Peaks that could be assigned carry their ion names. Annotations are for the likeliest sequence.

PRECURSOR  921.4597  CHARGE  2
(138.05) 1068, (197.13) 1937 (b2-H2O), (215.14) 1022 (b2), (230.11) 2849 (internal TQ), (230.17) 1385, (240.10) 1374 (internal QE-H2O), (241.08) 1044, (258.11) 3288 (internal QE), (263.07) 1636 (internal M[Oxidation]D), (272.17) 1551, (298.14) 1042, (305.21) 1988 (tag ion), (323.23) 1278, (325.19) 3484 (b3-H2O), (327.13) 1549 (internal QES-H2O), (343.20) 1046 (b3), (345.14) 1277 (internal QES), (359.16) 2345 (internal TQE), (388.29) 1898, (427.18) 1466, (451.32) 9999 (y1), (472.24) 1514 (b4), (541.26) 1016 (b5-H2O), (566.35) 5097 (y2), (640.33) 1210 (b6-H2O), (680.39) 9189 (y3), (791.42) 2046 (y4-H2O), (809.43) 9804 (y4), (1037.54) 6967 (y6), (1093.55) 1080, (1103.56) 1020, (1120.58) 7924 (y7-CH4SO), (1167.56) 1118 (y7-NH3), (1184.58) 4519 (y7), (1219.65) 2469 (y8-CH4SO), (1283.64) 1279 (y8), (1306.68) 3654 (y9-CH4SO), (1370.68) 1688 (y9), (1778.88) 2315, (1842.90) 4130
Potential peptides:
* LTQESVM[Oxidation]DLENDK[TMTpro] (99%)
Elemental formula: C70[13C]7H129N17[15N]2O30S | Calculated monoisotopic mass: 1840.9049 Da | Mass error: -0.0 ppm | Share of listed intensity explained: 83% | Cleavages seen: 10 of 12 | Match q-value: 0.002 | Order not fixed by the main ion series: L1-T2, D8-L9

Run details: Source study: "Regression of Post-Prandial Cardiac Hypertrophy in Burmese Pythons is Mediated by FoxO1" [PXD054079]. The analysed material came from Python bivittatus. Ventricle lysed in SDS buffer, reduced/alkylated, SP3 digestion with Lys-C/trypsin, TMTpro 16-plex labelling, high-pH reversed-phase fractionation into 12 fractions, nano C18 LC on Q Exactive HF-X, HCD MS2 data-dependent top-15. Conditions of this sample: material: heart ventricle tissue; mixed: pooled feeding timepoints (TMT multiplex). The protease used was trypsin. The instrument in this experiment was Q Exactive HF-X. Note that fragments of known charge are reported as if singly charged.